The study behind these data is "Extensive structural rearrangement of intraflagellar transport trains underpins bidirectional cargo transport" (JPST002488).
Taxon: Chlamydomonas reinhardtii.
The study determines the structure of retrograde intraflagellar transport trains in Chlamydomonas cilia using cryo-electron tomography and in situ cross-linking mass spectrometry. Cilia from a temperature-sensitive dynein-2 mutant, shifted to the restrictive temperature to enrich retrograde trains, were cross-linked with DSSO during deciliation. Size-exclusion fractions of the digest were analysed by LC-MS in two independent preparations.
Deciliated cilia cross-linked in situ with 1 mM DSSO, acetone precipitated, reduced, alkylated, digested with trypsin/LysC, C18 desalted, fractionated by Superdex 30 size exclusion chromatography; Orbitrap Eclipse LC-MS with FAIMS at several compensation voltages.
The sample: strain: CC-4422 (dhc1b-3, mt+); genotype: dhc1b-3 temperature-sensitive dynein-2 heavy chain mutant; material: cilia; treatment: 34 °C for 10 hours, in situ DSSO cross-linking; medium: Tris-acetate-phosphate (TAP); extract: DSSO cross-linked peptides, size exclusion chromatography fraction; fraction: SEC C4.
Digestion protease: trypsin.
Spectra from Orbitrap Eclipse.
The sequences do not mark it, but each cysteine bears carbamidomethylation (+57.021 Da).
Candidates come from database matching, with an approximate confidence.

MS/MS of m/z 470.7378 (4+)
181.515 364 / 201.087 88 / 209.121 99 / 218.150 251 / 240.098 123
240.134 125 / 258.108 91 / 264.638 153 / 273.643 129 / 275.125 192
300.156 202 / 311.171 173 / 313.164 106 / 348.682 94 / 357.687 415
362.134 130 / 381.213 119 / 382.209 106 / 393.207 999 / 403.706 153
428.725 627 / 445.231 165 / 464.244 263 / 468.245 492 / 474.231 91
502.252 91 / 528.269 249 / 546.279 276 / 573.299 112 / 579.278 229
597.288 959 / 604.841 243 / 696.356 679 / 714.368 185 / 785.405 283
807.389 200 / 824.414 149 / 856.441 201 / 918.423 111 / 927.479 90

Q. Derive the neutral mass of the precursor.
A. Result 1878.922 Da; calc: (m/z − 1.00728) × 4.

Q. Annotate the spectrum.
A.
218.150	y2+ +AK
381.213	y3+ +Y
468.245	y4+ +S
597.288	y5+ +E
696.356	y6+ +V
348.682	y6++
824.414	y7+ +Q
275.125	b2+ +HH
445.231	b4+ +GL
546.279	b5+ +T
273.643	b5++
714.368	b7+ +PA
357.687	b7++
785.405	b8+ +A
393.207	b8++
856.441	b9+ +A
428.725	b9++
927.479	b10+ +A
464.244	b10++
579.278	y5-H2O+
807.389	y7-NH3+
403.706	y7-H2O++
528.269	b5-H2O+
264.638	b5-H2O++
313.164	b6-H2O++
201.087	AE internal
240.098	EQ-H2O internal
240.134	PAA internal
258.108	EQ internal
311.171	PAAA internal
382.209	PAAAA internal

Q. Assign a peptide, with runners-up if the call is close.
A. HHGLTPAAAAEQVESYAK (prob. 99%)

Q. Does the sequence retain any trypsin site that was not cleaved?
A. The peptide contains none.

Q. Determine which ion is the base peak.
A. It is b8++ at m/z 393.207: the first 8 residues (HHGLTPAA), charge 2+.

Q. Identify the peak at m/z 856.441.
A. The peak at m/z 856.441 is the ion b9+, which here means the first 9 residues (HHGLTPAAA), charge 1+.

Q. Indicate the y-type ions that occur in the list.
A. y2, y3, y4, y5, y6 and y7.